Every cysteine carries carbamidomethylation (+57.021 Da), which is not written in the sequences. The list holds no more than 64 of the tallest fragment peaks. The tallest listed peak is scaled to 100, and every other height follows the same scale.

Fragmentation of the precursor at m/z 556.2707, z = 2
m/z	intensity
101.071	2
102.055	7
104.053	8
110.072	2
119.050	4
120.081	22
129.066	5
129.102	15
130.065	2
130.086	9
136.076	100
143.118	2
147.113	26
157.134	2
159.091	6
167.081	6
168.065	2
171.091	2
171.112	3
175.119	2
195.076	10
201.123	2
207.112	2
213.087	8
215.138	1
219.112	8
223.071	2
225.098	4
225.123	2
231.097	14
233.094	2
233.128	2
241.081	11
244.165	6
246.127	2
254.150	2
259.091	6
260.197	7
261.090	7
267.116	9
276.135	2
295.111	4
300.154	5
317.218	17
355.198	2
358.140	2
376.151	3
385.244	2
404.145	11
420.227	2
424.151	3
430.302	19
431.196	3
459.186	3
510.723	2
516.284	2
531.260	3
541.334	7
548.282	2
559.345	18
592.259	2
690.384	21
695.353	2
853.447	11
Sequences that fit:
1. EEYMELGLK (confidence 0.99)
Precursor mass error: +0.1 ppm | Matched intensity: 72% | Observed mass: 1110.527 Da | Residues whose order the peaks leave open: none
Assignments:
101.071	2	none
102.055	7	a(1)
104.053	8	immonium M
110.072	2	none
119.050	4	none
120.081	22	none
129.066	5	none
129.102	15	y(1)-H2O
130.065	2	none
130.086	9	y(1)-NH3
136.076	100	immonium Y
143.118	2	internal LG-CO
147.113	26	y(1)
157.134	2	none
159.091	6	none
167.081	6	none
168.065	2	none
171.091	2	none
171.112	3	internal LG
175.119	2	none
195.076	10	none
201.123	2	none
207.112	2	none
213.087	8	none
215.138	1	none
219.112	8	none
223.071	2	none
225.098	4	none
225.123	2	none
231.097	14	a(2)
233.094	2	internal ME-CO
233.128	2	none
241.081	11	b(2)-H2O
244.165	6	none
246.127	2	none
254.150	2	none
259.091	6	b(2)
260.197	7	y(2)
261.090	7	internal ME
267.116	9	internal YM-CO
276.135	2	none
295.111	4	internal YM
300.154	5	internal ELG
317.218	17	y(3)
355.198	2	none
358.140	2	none
376.151	3	none
385.244	2	none
404.145	11	b(3)-H2O
420.227	2	none
424.151	3	internal EYM
430.302	19	y(4)
431.196	3	internal MELG
459.186	3	none
510.723	2	none
516.284	2	none
531.260	3	none
541.334	7	y(5)-H2O
548.282	2	none
559.345	18	y(5)
592.259	2	none
690.384	21	y(6)
695.353	2	none
853.447	11	y(7)

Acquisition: Organism: Salmo salar. Sample conditions: material: blood serum. Enzyme used for proteolysis: trypsin. Spectra were acquired by HCD fragmentation; the instrument was Q Exactive.